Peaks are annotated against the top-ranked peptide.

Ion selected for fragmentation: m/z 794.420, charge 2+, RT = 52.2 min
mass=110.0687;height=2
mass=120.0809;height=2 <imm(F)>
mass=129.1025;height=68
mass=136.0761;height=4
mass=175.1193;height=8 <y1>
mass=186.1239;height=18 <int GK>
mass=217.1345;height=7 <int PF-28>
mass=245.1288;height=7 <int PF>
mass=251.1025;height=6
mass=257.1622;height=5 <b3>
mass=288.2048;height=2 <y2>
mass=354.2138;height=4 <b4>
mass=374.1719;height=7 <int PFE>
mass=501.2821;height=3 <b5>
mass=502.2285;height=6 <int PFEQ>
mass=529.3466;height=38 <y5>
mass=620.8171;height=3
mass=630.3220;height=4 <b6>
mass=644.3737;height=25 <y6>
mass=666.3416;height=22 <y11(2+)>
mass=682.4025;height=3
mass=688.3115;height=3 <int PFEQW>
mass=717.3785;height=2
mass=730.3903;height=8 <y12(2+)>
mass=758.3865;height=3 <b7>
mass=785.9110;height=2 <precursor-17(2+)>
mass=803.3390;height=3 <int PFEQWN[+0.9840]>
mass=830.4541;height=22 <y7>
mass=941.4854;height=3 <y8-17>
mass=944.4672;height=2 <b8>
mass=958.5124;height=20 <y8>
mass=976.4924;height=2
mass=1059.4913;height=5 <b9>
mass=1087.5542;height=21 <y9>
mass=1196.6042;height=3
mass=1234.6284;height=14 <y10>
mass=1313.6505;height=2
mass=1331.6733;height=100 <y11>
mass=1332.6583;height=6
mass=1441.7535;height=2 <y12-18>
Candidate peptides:
  AGKPFEQWN[+0.9840]GALLR (0.99)
Elemental formula: C73H110N20O20
Theoretical neutral mass: 1586.8205 Da
Share of listed intensity explained: 78%
Bonds covered: 10 of 13
Species: Sordaria macrospora
Precursor neutral mass: 1586.825 Da
Order not shown by the fragments: A1-G2, G10-L12

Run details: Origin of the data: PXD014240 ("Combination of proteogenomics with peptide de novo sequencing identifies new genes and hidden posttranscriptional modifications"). Organism: Sordaria macrospora. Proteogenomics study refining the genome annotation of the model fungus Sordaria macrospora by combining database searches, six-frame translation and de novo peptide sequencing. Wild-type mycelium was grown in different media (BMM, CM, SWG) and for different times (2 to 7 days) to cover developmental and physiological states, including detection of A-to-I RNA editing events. The sample: strain: R19027 (wild type); genotype: wild type; genome: PRJNA391581; material: mycelium; time: 7 days; medium: BMM liquid medium; method: trypsin digestion, pH 8. Digestion was done with trypsin.